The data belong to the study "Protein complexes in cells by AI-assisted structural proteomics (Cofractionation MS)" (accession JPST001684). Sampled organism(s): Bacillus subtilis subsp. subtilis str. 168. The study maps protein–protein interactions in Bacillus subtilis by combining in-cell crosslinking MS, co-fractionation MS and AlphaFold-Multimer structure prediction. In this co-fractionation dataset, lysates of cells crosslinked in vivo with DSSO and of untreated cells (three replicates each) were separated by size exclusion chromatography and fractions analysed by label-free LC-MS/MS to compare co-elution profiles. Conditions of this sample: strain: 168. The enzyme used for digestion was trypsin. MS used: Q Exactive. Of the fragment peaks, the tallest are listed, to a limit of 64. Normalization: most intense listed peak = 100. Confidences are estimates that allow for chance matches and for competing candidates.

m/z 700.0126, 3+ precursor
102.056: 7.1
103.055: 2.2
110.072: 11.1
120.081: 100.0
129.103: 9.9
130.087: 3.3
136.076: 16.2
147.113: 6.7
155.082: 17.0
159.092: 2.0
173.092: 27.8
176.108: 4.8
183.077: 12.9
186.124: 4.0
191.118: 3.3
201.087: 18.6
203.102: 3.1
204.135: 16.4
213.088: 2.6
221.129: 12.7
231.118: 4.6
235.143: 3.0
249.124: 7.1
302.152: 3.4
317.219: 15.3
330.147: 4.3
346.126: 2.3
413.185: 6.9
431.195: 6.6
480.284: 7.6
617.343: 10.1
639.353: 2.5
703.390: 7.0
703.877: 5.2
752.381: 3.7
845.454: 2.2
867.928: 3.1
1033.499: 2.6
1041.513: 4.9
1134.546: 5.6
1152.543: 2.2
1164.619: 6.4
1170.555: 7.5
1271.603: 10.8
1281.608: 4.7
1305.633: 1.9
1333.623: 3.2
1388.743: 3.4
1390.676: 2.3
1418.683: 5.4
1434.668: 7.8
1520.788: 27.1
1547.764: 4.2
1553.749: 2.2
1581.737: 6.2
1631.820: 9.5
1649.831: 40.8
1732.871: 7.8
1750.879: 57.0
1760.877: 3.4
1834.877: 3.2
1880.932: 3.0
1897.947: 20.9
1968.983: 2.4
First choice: EAFTEDQIYRIDHYLGK, 99%
Modified residues: none; Calculated monoisotopic mass: 2097.0167 Da; Error: -0.4 ppm; Intensity explained: 78%; Bond coverage: 14 of 16; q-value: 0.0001; Species: Bacillus subtilis
Identified fragments:
102.056: 7.1 (a1)
103.055: 2.2 (?)
110.072: 11.1 (immonium H)
120.081: 100.0 (immonium F)
129.103: 9.9 (y1-H2O)
130.087: 3.3 (y1-NH3)
136.076: 16.2 (immonium Y)
147.113: 6.7 (y1)
155.082: 17.0 (?)
159.092: 2.0 (?)
173.092: 27.8 (a2)
176.108: 4.8 (?)
183.077: 12.9 (b2-H2O)
186.124: 4.0 (y2-H2O)
191.118: 3.3 (?)
201.087: 18.6 (b2)
203.102: 3.1 (?)
204.135: 16.4 (y2)
213.088: 2.6 (?)
221.129: 12.7 (FT-CO internal)
231.118: 4.6 (?)
235.143: 3.0 (?)
249.124: 7.1 (FT internal)
302.152: 3.4 (?)
317.219: 15.3 (y3)
330.147: 4.3 (b3-H2O)
346.126: 2.3 (TED internal)
413.185: 6.9 (?)
431.195: 6.6 (b4-H2O)
480.284: 7.6 (y4)
617.343: 10.1 (y5)
639.353: 2.5 (y10++)
703.390: 7.0 (y11++)
703.877: 5.2 (?)
752.381: 3.7 (y12-NH3++)
845.454: 2.2 (y7)
867.928: 3.1 (?)
1033.499: 2.6 (?)
1041.513: 4.9 (?)
1134.546: 5.6 (?)
1152.543: 2.2 (?)
1164.619: 6.4 (y9)
1170.555: 7.5 (?)
1271.603: 10.8 (?)
1281.608: 4.7 (?)
1305.633: 1.9 (?)
1333.623: 3.2 (?)
1388.743: 3.4 (y11-NH3)
1390.676: 2.3 (?)
1418.683: 5.4 (?)
1434.668: 7.8 (?)
1520.788: 27.1 (y12)
1547.764: 4.2 (?)
1553.749: 2.2 (?)
1581.737: 6.2 (?)
1631.820: 9.5 (y13-H2O)
1649.831: 40.8 (y13)
1732.871: 7.8 (y14-H2O)
1750.879: 57.0 (y14)
1760.877: 3.4 (?)
1834.877: 3.2 (?)
1880.932: 3.0 (y15-NH3)
1897.947: 20.9 (y15)
1968.983: 2.4 (y16)